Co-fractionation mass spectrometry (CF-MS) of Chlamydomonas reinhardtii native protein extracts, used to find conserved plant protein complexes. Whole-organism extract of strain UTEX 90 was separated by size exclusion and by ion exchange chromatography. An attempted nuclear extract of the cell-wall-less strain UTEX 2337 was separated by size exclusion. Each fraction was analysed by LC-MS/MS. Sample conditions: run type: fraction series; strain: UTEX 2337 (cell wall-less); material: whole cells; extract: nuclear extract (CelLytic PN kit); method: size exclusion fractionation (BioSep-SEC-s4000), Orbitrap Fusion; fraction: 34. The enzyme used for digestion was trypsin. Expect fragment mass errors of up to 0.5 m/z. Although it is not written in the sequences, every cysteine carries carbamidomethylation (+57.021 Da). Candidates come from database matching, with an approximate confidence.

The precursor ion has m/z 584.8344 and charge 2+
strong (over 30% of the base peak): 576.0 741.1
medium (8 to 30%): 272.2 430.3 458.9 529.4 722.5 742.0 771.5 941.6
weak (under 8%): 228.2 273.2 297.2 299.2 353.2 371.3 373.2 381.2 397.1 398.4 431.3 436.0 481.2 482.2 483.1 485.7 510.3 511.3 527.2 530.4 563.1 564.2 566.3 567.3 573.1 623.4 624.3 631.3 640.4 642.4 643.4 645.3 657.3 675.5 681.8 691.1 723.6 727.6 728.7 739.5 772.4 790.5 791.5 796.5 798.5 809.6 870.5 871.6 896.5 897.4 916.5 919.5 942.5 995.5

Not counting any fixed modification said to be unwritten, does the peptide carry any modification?
No, none to report.

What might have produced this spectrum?
#1 QVAVELVGPTR 0.98

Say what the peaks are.
y3 (373.2); y4 (430.3); y5 (529.4); y6 (642.4); y7 (771.5); y8 (870.5); y9 (941.6); b2 (228.2); b3 (299.2); b5 (527.2); b6 (640.4); b7 (739.5); b8 (796.5); b4-NH3 (381.2); b5-NH3 (510.3); b6-NH3 (623.4); b7-NH3 (722.5); p-H2O²⁺ (576.0); y4+i (431.3); y5+i (530.4); b6-NH3+i (624.3); y6+i (643.4); b7-NH3+i (723.6); y7+i (772.4); y9+i (942.5)